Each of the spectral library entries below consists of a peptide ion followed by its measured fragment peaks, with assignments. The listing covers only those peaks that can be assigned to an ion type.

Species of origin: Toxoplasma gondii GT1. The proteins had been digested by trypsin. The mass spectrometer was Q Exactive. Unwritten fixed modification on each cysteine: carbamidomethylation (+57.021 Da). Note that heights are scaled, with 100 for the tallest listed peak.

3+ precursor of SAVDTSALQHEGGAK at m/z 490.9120
102.055,20 <imm(E)>
110.071,37 <imm(H)>
129.102,100 <y1-18>
130.086,35 <y1-17>
131.082,68 <a2>
147.113,47 <y1>
159.077,44 <b2>
201.123,14 <y2-17>
257.161,44 <y3-18>
461.233,15 <y5>
499.255,35 <y10^2>
549.781,21 <y11^2>
598.290,39 <y6>
607.292,32 <y12^2>
709.331,15 <y7-17>
726.348,19 <y7>
839.433,22 <y8>
997.499,14 <y10>
Match probability: 0.99

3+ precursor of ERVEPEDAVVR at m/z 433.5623
102.055,20 <a1>
143.118,14 <internal-AV-28>
158.092,8 <y1-17>
159.077,9 <internal-DA-28>
171.113,5 <internal-AV>
175.119,45 <y1>
187.072,5 <internal-DA>
199.108,11 <internal-EP-28>
227.103,19 <internal-EP>
257.161,11 <y2-17>
268.140,6 <b2-18>
269.124,6 <b2-17>
274.187,34 <y2>
286.150,13 <b2>
342.127,10 <internal-PED>
367.209,20 <b3-18>
373.256,39 <y3>
385.220,12 <b3>
393.211,6 <y7^2>
444.293,45 <y4>
486.263,29 <a4>
496.251,22 <b4-18>
514.262,100 <b4>
559.321,73 <y5>
611.316,11 <b5>
670.354,19 <y6-18>
688.365,12 <y6>
712.361,6 <a6>
740.359,11 <b6>
837.375,6 <b7-18>
855.381,18 <b7>
Match probability: 0.99